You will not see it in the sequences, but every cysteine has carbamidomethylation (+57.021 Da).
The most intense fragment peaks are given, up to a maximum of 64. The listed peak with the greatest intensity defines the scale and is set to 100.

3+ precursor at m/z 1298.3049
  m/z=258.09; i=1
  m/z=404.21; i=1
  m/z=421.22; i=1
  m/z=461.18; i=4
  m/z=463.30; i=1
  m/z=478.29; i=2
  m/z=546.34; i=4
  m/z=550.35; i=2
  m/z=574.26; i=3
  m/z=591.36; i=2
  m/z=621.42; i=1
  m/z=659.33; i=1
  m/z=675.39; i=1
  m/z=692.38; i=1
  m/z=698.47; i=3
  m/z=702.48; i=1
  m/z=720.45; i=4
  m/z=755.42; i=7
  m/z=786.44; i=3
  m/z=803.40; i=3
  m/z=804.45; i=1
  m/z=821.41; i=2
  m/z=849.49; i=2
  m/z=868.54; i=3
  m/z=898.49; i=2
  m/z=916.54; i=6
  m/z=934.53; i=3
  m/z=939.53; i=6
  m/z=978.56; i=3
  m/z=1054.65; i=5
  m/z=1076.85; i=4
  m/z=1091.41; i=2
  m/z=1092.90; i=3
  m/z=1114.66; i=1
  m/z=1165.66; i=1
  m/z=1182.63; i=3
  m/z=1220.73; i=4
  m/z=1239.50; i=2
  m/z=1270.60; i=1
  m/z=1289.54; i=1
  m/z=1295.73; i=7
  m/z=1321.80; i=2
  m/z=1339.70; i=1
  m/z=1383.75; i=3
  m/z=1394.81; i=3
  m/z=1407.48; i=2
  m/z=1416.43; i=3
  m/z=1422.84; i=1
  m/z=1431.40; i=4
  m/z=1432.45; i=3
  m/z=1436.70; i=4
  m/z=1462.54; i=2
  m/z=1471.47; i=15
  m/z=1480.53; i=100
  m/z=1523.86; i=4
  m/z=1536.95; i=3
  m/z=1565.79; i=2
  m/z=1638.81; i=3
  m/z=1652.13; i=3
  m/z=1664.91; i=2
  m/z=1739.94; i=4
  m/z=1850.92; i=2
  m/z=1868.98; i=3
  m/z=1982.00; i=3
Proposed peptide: QEYGIETLPPNLGAAVEELETDEVLQDALGPHTSEK [99%]
Mods: none; Chemical formula: C169H266N42O63; Calculated monoisotopic mass: 3891.8902 Da; Bonds covered: 18 of 35; Stretches of unproven order: Q1-Y3, P9-E18, E23-V24, P31-K36
Fragment annotation: 698.47 y_6+; 755.42 y_7+; 868.54 y_8+; 939.53 y_9+; 1054.65 y_10+; 1182.63 y_11+; 1295.73 y_12+; 1523.86 y_14+; 1638.81 y_15+; 1739.94 y_16+; 1868.98 y_17+; 1982.00 y_18+; 1480.53 y_28++; 1652.13 y_31++; 421.22 b_3+; 478.29 b_4+; 591.36 b_5+; 720.45 b_6+; 821.41 b_7+; 934.53 b_8+; 1471.47 y_28-H2O++; 461.18 b_4-NH3+; 574.26 b_5-NH3+; 803.40 b_7-H2O+; 916.54 b_8-H2O+

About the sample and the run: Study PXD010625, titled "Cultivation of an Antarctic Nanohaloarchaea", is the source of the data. The sample: run type: fraction series; organism: Candidatus Nanohaloarchaeum antarcticus with Halorubrum lacusprofundi (enrichment co-culture); material: cells (whole cell protein extract); extract: SDS-PAGE gel slice, in-gel trypsin digest; fraction: gel slice 52-95 kDa. Proteolysis was carried out with trypsin. The instrument was Orbitrap Fusion Lumos. Fragment tolerance: 0.5 m/z.